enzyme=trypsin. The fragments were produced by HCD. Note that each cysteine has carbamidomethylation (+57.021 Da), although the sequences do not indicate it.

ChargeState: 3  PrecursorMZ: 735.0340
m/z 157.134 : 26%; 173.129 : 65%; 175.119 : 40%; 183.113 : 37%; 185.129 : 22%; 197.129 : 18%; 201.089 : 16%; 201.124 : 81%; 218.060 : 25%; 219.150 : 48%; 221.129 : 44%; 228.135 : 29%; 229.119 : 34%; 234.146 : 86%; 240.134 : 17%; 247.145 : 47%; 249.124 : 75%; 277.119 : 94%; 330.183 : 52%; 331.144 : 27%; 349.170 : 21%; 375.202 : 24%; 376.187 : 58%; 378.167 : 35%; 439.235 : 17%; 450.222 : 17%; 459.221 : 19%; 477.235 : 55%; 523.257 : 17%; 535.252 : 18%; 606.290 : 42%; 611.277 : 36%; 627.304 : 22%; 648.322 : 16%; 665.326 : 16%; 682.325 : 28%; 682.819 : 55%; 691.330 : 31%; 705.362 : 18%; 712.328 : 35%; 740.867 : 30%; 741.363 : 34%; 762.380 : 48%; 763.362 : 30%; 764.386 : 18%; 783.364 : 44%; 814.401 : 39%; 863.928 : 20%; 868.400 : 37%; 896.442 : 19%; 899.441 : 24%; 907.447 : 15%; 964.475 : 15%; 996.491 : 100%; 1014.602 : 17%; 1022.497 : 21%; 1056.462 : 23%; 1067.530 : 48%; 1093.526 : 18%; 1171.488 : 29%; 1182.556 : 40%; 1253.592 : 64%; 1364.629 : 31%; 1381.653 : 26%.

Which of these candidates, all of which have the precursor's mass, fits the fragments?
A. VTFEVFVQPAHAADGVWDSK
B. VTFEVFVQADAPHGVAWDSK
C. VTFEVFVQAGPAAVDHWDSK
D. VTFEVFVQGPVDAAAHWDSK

B

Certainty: 0.99
Annotated peaks: y(2) = 234.15 | y(3) = 349.17 | y(4) = 535.25 | y(5) = 606.29 | y(6) = 705.36 | y(7) = 762.38 | y(8) = 899.44 | y(8)^2 = 450.22 | y(9) = 996.49 | y(10) = 1067.53 | y(11) = 1182.56 | y(12) = 1253.59 | y(12)^2 = 627.30 | y(13) = 1381.65 | y(13)^2 = 691.33 | y(14)^2 = 740.87 | y(15)^2 = 814.40 | y(16)^2 = 863.93 | b(2) = 201.12 | b(4) = 477.24 | y(13)-17 = 1364.63 | y(13)-18^2 = 682.33 | y(13)-17^2 = 682.82 | b(2)-18 = 183.11 | b(3)-18 = 330.18 | b(4)-18 = 459.22 | b(14)-17^2 = 741.36 | a(2) = 173.13 | VF-28 internal = 219.15 | TF-28 internal = 221.13 | VQ internal = 228.14 | EV internal = 229.12 | VF internal = 247.15 | TF internal = 249.12 | FE internal = 277.12 | FVQ internal = 375.20 | FEV internal = 376.19 | TFE internal = 378.17 | FEVF internal = 523.26 | PHGVAW internal = 648.32